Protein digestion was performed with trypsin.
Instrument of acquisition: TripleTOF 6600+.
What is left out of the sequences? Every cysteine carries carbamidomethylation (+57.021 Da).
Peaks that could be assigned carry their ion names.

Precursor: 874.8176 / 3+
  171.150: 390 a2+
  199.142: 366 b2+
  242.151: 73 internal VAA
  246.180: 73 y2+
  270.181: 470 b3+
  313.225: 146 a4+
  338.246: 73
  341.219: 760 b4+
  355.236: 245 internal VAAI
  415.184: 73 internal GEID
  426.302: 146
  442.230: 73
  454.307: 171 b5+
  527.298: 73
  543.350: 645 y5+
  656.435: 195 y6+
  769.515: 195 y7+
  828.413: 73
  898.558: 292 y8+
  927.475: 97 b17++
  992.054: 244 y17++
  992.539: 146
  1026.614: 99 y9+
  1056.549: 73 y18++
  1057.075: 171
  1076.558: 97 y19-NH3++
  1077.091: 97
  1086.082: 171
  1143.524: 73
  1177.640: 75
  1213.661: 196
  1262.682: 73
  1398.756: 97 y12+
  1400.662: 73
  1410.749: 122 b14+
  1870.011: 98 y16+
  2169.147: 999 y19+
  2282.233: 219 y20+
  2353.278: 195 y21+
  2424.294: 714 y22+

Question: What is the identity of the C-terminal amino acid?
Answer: Lysine, written K.

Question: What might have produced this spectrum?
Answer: VVAAIGEIDLDKGEWQELLPSLVK (confident)

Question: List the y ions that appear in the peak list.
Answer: y2, y5, y6, y7, y8, y9, y12, y16, y17, y18, y19, y20, y21 and y22.

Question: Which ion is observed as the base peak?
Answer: That's y19+ at m/z 2169.147, in other words the last 19 residues (GEIDLDKGEWQELLPSLVK), charge 1+.